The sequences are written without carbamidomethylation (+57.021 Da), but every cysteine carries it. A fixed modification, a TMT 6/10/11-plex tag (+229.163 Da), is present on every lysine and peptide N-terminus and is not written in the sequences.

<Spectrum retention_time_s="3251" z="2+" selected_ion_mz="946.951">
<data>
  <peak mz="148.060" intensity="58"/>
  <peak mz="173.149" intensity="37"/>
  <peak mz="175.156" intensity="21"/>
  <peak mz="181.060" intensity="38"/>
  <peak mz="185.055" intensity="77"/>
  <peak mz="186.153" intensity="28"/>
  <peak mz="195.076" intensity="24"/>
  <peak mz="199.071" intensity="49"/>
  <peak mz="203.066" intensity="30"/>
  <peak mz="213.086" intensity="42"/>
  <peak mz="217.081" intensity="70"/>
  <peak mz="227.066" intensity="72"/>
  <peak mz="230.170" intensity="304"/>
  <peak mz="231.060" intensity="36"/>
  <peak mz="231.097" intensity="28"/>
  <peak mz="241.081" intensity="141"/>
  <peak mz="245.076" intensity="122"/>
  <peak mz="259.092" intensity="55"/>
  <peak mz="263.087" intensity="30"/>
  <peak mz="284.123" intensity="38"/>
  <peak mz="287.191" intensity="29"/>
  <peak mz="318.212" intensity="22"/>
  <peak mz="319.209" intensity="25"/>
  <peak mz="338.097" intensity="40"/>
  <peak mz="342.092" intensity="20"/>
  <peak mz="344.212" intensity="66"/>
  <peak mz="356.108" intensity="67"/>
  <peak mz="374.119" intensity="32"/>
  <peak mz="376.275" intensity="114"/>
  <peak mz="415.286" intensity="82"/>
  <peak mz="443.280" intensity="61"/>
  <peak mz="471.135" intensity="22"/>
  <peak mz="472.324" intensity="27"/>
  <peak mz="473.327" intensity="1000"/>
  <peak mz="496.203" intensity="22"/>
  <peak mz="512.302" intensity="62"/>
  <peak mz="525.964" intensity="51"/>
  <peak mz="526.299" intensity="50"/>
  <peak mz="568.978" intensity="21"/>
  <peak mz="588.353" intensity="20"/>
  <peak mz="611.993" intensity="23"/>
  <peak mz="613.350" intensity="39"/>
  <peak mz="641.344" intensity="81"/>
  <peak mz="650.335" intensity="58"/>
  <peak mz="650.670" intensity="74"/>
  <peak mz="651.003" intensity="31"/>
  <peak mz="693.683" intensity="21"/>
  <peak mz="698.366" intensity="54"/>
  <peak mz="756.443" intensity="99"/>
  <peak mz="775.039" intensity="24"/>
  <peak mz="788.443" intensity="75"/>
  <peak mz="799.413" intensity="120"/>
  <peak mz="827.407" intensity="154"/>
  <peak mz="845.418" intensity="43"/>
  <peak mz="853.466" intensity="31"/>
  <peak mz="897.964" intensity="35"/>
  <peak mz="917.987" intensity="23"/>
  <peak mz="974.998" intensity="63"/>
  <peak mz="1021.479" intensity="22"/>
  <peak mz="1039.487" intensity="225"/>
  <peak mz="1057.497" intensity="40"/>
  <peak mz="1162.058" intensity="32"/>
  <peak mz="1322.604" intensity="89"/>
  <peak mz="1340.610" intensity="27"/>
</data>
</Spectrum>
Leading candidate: GGVS(+79.97)EGEPDPADPK (90%)
Molecular formula: C72[13C]8H128N17[15N]2O31P | Intensity explained: 56% | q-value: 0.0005 | Protein match: REST corepressor 2 (RCOR2, Q8IZ40) | Protein's organism: Homo sapiens | Measured neutral mass: 1891.887 Da
Fragment matches: 376.275 (y1) | 473.327 (y2) | 588.353 (y3) | 756.443 (y5) | 287.191 (b1) | 344.212 (b2) | 443.280 (b3) | 853.466 (y6-H2O) | 512.302 (b4-H3PO4) | 641.344 (b5-H3PO4) | 698.366 (b6-H3PO4) | 827.407 (b7-H3PO4) | 1039.487 (b9-H3PO4) | 1322.604 (b12-H3PO4) | 415.286 (a3) | 897.964 (p-H3PO4²⁺) | 213.086 (int(PD)) | 284.123 (int(GEP)) | 496.203 (int(PDPAD)) | 230.170 (intact tag)

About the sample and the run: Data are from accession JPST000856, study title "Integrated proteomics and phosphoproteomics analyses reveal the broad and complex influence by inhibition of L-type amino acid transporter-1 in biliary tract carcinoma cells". The sample was taken from Homo sapiens. Experimental condition: strain: KKU-055; material: biliary tract cancer cells; extract: IMAC phosphopeptide enrichment. The proteins underwent trypsin digestion. Analysis was carried out on Q Exactive.